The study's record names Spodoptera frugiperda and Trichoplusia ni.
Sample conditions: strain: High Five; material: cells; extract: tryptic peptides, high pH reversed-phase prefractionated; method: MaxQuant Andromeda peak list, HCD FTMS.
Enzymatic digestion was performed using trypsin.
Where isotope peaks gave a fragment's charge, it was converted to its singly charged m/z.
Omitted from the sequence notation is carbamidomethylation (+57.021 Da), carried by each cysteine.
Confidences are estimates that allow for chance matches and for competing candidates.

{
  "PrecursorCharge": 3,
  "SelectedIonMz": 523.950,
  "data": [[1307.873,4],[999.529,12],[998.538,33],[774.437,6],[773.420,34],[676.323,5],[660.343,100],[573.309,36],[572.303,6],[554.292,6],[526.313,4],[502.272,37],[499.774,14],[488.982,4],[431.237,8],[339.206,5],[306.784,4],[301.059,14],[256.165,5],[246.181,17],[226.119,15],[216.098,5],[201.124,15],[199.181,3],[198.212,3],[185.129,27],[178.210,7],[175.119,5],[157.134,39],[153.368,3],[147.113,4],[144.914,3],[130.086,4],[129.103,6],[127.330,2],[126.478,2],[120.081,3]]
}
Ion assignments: a2 = 157.13, y1 = 175.12, b2 = 185.13, LS internal = 201.12, TN internal = 216.10, PQ internal = 226.12, b3 = 256.17, b4-H2O = 339.21, y3 = 431.24, y9(2+) = 499.77, y4 = 502.27, b6-H2O = 554.29, b6 = 572.30, y5 = 573.31, y6 = 660.34, y7 = 773.42, y9 = 998.54
Top candidate: ALATNTPQLSAAQQR, probability 0.99
Modified residues: none
Monoisotopic mass: 1568.8271 Da
Intensity explained: 78%
Backbone bonds with an ion: 9 of 14
Observed mass: 1568.828 Da